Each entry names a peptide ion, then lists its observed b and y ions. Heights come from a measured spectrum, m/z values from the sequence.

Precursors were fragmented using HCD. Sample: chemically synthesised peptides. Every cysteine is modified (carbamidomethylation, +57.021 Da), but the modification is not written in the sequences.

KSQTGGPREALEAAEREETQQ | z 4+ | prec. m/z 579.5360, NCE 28
723.689 Th / 100 b20^3+
681.003 Th / 77 b19^3+
147.076 Th / 58 y1
647.320 Th / 49 b18^3+
627.826 Th / 27 b12^2+
663.344 Th / 23 b13^2+
563.304 Th / 14 b11^2+
1021.001 Th / 12 b19^2+
506.762 Th / 9 b10^2+
604.306 Th / 8 b17^3+
561.292 Th / 6 b16^3+
698.863 Th / 5 b14^2+
275.135 Th / 2 y2
471.244 Th / 2 b9^2+
376.183 Th / 2 y3
442.565 Th / 2 b13^3+
970.477 Th / 1 b18^2+
790.369 Th / 1 y6
216.134 Th / 1 b2
418.886 Th / 1 b12^3+
406.722 Th / 1 b8^2+
559.283 Th / 1 b6

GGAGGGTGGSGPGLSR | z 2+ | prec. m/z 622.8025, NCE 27
787.406 Th / 100 y9
586.331 Th / 43 y6
945.475 Th / 42 y11
1002.496 Th / 38 y12
730.384 Th / 36 y8
262.151 Th / 35 y2
888.453 Th / 33 y10
530.263 Th / 33 y13^2+
565.781 Th / 29 y14^2+
529.309 Th / 26 y5
673.363 Th / 26 y7
1059.518 Th / 24 y13
243.109 Th / 19 b4
300.130 Th / 18 b5
501.752 Th / 18 y12^2+
357.152 Th / 15 b6
175.119 Th / 11 y1
186.087 Th / 9 b3
458.199 Th / 7 b7

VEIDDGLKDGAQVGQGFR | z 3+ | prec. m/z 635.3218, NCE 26
838.424 Th / 100 y16^2+
229.118 Th / 65 b2
781.882 Th / 49 y15^2+
564.289 Th / 35 y5
724.368 Th / 22 y14^2+
902.945 Th / 19 y17^2+
666.855 Th / 17 y13^2+
663.357 Th / 17 y6
621.304 Th / 8 b12^2+
581.802 Th / 7 y11^2+
507.267 Th / 6 y4
791.416 Th / 5 y7
379.209 Th / 5 y3
342.202 Th / 5 b3
1034.501 Th / 4 y10
457.229 Th / 3 b4
919.474 Th / 3 y9
742.362 Th / 3 b7
1113.542 Th / 3 b11
1241.601 Th / 3 b12
572.256 Th / 3 b5
638.344 Th / 2 y12^2+
175.119 Th / 2 y1
396.212 Th / 2 y7^2+
332.182 Th / 2 y6^2+
557.275 Th / 2 b11^2+
1162.596 Th / 2 y11
670.838 Th / 1 b13^2+
322.187 Th / 1 y2
282.648 Th / 1 y5^2+
862.453 Th / 1 y8
1042.505 Th / 1 b10
985.484 Th / 1 b9
521.756 Th / 1 b10^2+

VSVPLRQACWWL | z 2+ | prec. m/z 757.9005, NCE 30
1197.620 Th / 100 b10
1229.625 Th / 94 y9
1011.540 Th / 65 b9
318.181 Th / 43 y2
187.108 Th / 22 b2
851.510 Th / 19 b8
615.316 Th / 14 y9^2+
652.414 Th / 8 b6
1328.693 Th / 7 y10
1019.488 Th / 6 y7
780.473 Th / 6 b7
504.261 Th / 6 y3
1132.572 Th / 6 y8
506.274 Th / 5 b9^2+
1415.725 Th / 4 y11
599.313 Th / 4 b10^2+
132.102 Th / 2 y1
664.291 Th / 2 y4
286.176 Th / 2 b3
1383.699 Th / 2 b11

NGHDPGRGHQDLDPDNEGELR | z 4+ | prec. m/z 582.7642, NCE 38
474.267 Th / 100 y4
424.158 Th / 79 b4
288.203 Th / 67 y2
717.353 Th / 55 y6
700.309 Th / 51 b13^2+
175.119 Th / 49 y1
603.310 Th / 34 y5
700.818 Th / 28 y12^2+
929.432 Th / 27 y8
586.253 Th / 27 b11^2+
309.131 Th / 27 b3
832.380 Th / 24 y7
465.220 Th / 17 y8^2+
391.171 Th / 12 b11^3+
464.710 Th / 11 b9^2+
417.246 Th / 11 y3
863.370 Th / 9 b16^2+
528.740 Th / 9 b10^2+
642.795 Th / 7 b12^2+
467.208 Th / 7 b13^3+
806.348 Th / 3 b15^2+
928.413 Th / 3 b9
172.072 Th / 2 b2

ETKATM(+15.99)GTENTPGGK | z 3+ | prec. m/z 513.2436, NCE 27
358.208 Th / 100 y4
702.342 Th / 92 y7
573.299 Th / 85 y6
860.411 Th / 34 y9
459.256 Th / 27 y5
654.317 Th / 17 y13^2+
803.389 Th / 12 y8
147.113 Th / 10 y1
402.198 Th / 10 y8^2+
261.156 Th / 9 y3
179.608 Th / 9 y4^2+
231.098 Th / 9 b2
131.081 Th / 8 y3^2+
704.840 Th / 5 y14^2+
735.334 Th / 4 b7
204.134 Th / 4 y2
590.761 Th / 3 b11^2+
836.382 Th / 3 b8
351.674 Th / 3 y7^2+

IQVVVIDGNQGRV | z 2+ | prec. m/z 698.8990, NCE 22
242.150 Th / 100 b2
341.218 Th / 77 b3
858.443 Th / 53 y8
440.287 Th / 52 b4
957.511 Th / 50 y9
1155.648 Th / 43 y11
745.359 Th / 42 y7
1056.580 Th / 40 y10
539.355 Th / 36 b5
630.332 Th / 23 y6
652.439 Th / 15 b6
640.359 Th / 14 b12^2+
642.357 Th / 8 y12^2+
331.209 Th / 8 y3
578.328 Th / 7 y11^2+
767.466 Th / 7 b7
573.310 Th / 4 y5
459.267 Th / 3 y4
1066.589 Th / 2 b10
274.187 Th / 2 y2
479.259 Th / 2 y9^2+
528.793 Th / 1 y10^2+
824.488 Th / 1 b8
938.531 Th / 1 b9
1123.611 Th / 1 b11
429.725 Th / 1 y8^2+
1283.707 Th / 1 y12

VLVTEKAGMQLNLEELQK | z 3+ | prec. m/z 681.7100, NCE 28
915.985 Th / 100 y16^2+
213.160 Th / 90 b2
866.451 Th / 50 y15^2+
873.468 Th / 34 y7
646.341 Th / 30 y5
147.113 Th / 23 y1
986.552 Th / 19 y8
759.425 Th / 18 y6
972.527 Th / 18 y17^2+
815.927 Th / 17 y14^2+
751.406 Th / 8 y13^2+
517.298 Th / 8 y4
1302.672 Th / 8 y11
529.289 Th / 6 b10^2+
312.228 Th / 6 b3
388.255 Th / 5 y3
275.171 Th / 5 y2

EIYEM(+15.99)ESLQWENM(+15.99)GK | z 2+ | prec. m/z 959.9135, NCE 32
780.334 Th / 100 y6
465.213 Th / 78 y4
594.255 Th / 62 y5
243.134 Th / 56 b2
1108.509 Th / 50 y9
908.393 Th / 43 y7
351.170 Th / 31 y3
1237.552 Th / 31 y10
1021.477 Th / 29 y8
204.134 Th / 28 y2
1384.587 Th / 18 y11
406.197 Th / 15 b3
535.240 Th / 10 b4
1513.630 Th / 8 y12
682.275 Th / 8 b5
898.350 Th / 8 b7
811.318 Th / 6 b6
147.113 Th / 5 y1
1011.434 Th / 3 b8
1139.493 Th / 2 b9

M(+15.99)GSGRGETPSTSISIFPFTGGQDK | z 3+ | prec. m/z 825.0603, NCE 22
849.410 Th / 100 y8
996.479 Th / 69 y9
682.809 Th / 35 b14^2+
1196.595 Th / 34 y11
812.885 Th / 26 b16^2+
582.751 Th / 16 b12^2+
1109.563 Th / 15 y10
498.743 Th / 15 y9^2+
425.209 Th / 14 y8^2+
739.351 Th / 11 b15^2+
792.331 Th / 11 b8
639.293 Th / 11 b13^2+
605.289 Th / 9 y6
1277.579 Th / 6 b13
539.235 Th / 6 b11^2+
1477.695 Th / 6 b15
504.241 Th / 5 y5
752.357 Th / 5 y7
1164.495 Th / 5 b12
841.425 Th / 4 y16^2+
598.801 Th / 4 y11^2+
1077.463 Th / 4 b11
985.470 Th / 4 b19^2+
691.283 Th / 4 b7
488.711 Th / 3 b10^2+
1309.679 Th / 3 y12
1624.764 Th / 2 b16
1396.711 Th / 2 y13
555.285 Th / 2 y10^2+
655.343 Th / 2 y12^2+
447.220 Th / 2 y4
147.113 Th / 1 y1